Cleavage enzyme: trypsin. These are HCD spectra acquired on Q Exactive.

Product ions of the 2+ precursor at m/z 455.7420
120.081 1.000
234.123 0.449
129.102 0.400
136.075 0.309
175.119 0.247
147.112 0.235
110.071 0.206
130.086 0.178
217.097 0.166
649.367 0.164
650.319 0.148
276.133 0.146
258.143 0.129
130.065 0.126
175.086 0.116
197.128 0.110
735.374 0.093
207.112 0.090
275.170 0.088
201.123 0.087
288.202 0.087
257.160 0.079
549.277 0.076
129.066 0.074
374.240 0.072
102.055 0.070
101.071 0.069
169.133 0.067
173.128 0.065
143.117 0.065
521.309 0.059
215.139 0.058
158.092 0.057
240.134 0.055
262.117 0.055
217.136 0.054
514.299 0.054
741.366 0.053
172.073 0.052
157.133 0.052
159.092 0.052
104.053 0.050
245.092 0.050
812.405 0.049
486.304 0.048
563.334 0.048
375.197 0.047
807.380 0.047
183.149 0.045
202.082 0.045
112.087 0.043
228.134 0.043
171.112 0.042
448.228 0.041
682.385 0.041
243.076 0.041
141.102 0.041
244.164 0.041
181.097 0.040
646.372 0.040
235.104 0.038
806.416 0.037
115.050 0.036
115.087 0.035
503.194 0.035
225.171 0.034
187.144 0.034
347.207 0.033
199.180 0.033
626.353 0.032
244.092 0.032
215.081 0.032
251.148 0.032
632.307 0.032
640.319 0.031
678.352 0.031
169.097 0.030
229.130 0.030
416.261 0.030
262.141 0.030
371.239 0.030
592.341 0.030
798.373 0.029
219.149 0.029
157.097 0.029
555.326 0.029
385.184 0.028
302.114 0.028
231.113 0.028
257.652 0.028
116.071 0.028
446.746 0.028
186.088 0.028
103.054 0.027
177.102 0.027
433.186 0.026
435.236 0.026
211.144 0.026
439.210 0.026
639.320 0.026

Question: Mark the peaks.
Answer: 147.112 -> y1+, 275.170 -> y2+, 374.240 -> y3+, 521.309 -> y4+, 592.341 -> y5+, 649.367 -> y6+, 262.117 -> b2+, 129.102 -> y1-H2O+, 130.086 -> y1-NH3+, 257.160 -> y2-H2O+, 258.143 -> y2-NH3+, 245.092 -> b2-NH3+, 302.114 -> b3-NH3+, 234.123 -> a2+, 276.133 -> int. FGA, 101.071 -> immonium Q, 120.081 -> immonium F

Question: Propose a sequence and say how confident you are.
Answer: NFGAFVQK (confidence 99%)